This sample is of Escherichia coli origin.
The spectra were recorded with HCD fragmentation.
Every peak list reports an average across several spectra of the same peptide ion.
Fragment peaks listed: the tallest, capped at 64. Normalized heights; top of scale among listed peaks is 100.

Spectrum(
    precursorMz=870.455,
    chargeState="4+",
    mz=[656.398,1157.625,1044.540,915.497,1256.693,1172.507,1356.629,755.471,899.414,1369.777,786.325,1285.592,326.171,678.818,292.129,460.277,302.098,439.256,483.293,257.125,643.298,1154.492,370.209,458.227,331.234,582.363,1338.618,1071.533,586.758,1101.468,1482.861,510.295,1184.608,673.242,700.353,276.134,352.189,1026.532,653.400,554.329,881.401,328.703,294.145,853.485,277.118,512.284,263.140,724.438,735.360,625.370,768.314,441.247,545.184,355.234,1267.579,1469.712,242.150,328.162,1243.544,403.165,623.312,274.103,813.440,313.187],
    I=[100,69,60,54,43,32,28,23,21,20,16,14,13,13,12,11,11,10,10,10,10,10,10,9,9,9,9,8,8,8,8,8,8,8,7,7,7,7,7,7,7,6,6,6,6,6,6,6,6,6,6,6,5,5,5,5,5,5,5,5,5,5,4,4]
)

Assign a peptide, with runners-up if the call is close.
GDEAGDQLLSDALALEAAGAQLLVLEC[+57.0215]VPVELAK
Probability correct: 0.99

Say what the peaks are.
242.150  QL internal
257.125  GAQ internal
274.103  a3
302.098  b3
313.187  AQL internal
326.171  PVE internal
328.162  AGAQ internal
328.703  y6²⁺
331.234  y3
355.234  QLL internal
370.209  GAQL internal
403.165  LEC[+57.0215] internal
439.256  PVEL internal
460.277  y4
510.295  PVELA internal
545.184  b6
656.398  y6
673.242  b7
755.471  y7
768.314  b8-H2O
786.325  b8
881.401  b9-H2O
899.414  b9
915.497  y8
1026.532  y9-H2O
1044.540  y9
1101.468  b11
1154.492  b12-H2O
1157.625  y10
1172.507  b12
1256.693  y11
1267.579  b13-H2O
1285.592  b13
1338.618  b14-H2O
1356.629  b14
1369.777  y12
1469.712  b15
1482.861  y13